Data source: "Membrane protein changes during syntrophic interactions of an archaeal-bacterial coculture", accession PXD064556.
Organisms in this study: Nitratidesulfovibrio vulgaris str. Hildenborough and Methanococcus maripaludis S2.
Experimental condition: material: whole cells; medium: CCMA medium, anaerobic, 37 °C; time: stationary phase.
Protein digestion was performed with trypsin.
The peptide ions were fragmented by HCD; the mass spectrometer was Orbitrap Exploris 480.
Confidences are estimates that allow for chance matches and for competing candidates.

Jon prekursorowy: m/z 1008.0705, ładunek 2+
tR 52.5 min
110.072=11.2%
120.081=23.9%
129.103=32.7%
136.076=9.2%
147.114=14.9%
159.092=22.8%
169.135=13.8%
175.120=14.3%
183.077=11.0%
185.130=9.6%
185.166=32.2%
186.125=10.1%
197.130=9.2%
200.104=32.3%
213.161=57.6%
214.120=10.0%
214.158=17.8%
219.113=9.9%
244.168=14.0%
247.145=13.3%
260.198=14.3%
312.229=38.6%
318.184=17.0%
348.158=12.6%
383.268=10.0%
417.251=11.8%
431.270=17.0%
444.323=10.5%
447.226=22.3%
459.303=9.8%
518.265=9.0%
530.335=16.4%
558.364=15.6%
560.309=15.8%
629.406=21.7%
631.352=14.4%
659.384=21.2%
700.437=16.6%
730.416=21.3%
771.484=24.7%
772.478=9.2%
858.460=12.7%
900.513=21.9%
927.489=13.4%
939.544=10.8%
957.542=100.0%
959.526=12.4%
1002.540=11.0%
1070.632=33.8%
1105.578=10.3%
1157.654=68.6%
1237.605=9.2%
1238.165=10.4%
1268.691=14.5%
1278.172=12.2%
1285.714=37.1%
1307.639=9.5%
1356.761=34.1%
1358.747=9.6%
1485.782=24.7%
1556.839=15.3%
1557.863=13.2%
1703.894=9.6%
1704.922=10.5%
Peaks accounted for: y1 = 147.114 | y2 = 260.198 | y4 = 444.323 | y5 = 558.364 | y6 = 629.406 | y7 = 700.437 | y8 = 771.484 | y9 = 900.513 | y10 = 957.542 | y11 = 1070.632 | y12 = 1157.654 | y13 = 1285.714 | y14 = 1356.761 | y15 = 1485.782 | y16 = 1556.839 | y17 = 1703.894 | b2 = 213.161 | b3 = 312.229 | b4 = 459.303 | b5 = 530.335 | b6 = 659.384 | b7 = 730.416 | b8 = 858.460 | y1-H2O = 129.103 | y10-H2O = 939.544 | y13-NH3 = 1268.691 | b9-H2O = 927.489 | a2 = 185.166 | int AL = 185.130 | int AQ = 200.104 | int AAA = 214.120 | int FA = 219.113 | int VF = 247.145 | int VFA = 318.184 | int FAE = 348.158 | int IVFA = 431.270 | int VFAE = 447.226 | immonium F = 120.081
Candidate: VIVFAEAQSLGEAAANALLK, firm, 99%
Formula: C91H151N23O28; Intensity explained: 75%; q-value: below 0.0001; Protein match: DNA polymerase III, delta prime subunit, putative (DVU_3203, Q725L0); Location: 110-129; Organism: Nitratidesulfovibrio vulgaris; Neutral mass: 2014.126 Da